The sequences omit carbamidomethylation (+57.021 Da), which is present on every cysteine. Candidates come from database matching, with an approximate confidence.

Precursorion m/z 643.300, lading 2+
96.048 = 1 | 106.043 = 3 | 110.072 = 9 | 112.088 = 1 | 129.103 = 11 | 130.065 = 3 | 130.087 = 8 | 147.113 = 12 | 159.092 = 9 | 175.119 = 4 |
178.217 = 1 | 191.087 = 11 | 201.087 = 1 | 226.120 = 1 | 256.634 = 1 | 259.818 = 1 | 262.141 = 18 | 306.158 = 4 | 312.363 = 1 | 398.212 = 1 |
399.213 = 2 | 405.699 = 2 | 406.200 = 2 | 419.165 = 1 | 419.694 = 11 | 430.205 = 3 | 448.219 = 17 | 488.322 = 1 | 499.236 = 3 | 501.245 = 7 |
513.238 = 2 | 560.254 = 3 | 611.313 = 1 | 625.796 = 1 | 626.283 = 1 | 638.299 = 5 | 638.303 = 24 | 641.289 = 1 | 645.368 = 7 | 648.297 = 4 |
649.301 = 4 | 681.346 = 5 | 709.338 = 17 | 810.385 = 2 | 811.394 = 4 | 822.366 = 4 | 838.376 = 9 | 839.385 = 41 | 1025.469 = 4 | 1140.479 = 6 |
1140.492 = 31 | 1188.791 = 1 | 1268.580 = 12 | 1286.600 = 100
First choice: RGSEAHAEWDK
Chance of being right: 0.99
Mods: none
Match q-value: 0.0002
Organism: Streptomyces rimosus
Neutral mass: 1284.585 Da
Residues whose order the peaks leave open: R1-E4
Marked peaks:
  147.113 y1
  262.141 y2
  448.219 y3
  648.297 y5
  430.205 b4
  501.245 b5
  638.299 b6
  709.338 b7
  838.376 b8
  419.694 b8²⁺
  129.103 y1-H2O
  130.087 y1-NH3
  681.346 a7
  810.385 a8
  110.072 imm H
  112.088 imm R-NH3
  159.092 imm W

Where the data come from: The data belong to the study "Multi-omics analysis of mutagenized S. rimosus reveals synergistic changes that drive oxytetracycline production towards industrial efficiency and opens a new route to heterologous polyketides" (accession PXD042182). In terms of species, the sample is from Streptomyces rimosus subsp. rimosus. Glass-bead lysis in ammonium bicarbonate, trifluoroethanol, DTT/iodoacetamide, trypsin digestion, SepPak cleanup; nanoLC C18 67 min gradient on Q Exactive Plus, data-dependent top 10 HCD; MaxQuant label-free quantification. The digest was prepared with trypsin. The peak lists were processed by MaxQuant, which moves fragments of known charge to their 1+ m/z.